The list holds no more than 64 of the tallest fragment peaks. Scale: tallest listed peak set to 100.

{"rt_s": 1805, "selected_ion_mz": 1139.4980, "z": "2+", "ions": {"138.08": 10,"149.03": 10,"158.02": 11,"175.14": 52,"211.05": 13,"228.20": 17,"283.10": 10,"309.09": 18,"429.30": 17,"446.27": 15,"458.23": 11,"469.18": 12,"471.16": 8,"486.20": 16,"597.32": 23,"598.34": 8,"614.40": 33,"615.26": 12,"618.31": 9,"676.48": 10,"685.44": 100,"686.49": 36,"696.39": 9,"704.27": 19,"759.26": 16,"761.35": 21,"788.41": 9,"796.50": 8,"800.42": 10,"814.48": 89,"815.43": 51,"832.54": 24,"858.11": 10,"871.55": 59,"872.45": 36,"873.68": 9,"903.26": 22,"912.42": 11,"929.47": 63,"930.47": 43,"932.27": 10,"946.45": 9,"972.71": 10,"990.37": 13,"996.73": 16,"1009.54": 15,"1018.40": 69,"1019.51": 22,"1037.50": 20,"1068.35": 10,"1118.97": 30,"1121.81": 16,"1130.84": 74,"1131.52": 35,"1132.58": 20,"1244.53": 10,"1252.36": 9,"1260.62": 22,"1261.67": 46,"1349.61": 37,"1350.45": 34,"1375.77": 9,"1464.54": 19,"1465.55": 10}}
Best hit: AREEMSGAADESDDEAPAGTIR
Match probability: 0.99
Alternatives: n/a
Modifications: none
Molecular formula: C89H144N28O40S
Monoisotopic mass: 2276.9815 Da
Mass error: -0.0 ppm
Share of listed intensity explained: 69%
Cleavages seen: 14 of 21
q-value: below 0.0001
Protein: Fatty acid synthase (MSMEI_4637, I7GCU8)
Location: 2412-2433
Taxon: Mycolicibacterium smegmatis
Neutral mass: 2276.981 Da
Order taken from the database: A1-R2, M5-S6, S12-D13, P17-A18, G19-I21
Assigned peaks: 175.14 -> y1, 446.27 -> y4, 614.40 -> y6, 685.44 -> y7, 814.48 -> y8, 929.47 -> y9, 1131.52 -> y11, 1260.62 -> y12, 1375.77 -> y13, 228.20 -> b2, 486.20 -> b4, 704.27 -> b6, 761.35 -> b7, 832.54 -> b8, 1018.40 -> b10, 1349.61 -> b13, 1464.54 -> b14, 429.30 -> y4-NH3, 597.32 -> y6-NH3, 796.50 -> y8-H2O, 912.42 -> y9-NH3, 211.05 -> b2-NH3, 469.18 -> b4-NH3, 458.23 -> a4, 990.37 -> a10, 1130.84 -> prec-H2O^2, 598.34 -> y6-NH3 M+1, 615.26 -> y6 M+1, 686.49 -> y7 M+1, 815.43 -> y8 M+1, 930.47 -> y9 M+1, 1019.51 -> b10 M+1, 1132.58 -> y11 M+1, 1350.45 -> b13 M+1, 1465.55 -> b14 M+1

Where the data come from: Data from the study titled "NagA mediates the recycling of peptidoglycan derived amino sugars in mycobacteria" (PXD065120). The sample under study is from Mycolicibacterium smegmatis. The sample: material: whole cells; medium: Middlebrook 7H9; time: mid-exponential phase (OD600 0.8); genotype: nagA deletion mutant. The protease used was trypsin. MS/MS acquired on Orbitrap Fusion. Fragment masses are of low resolution, good to about 0.5 m/z.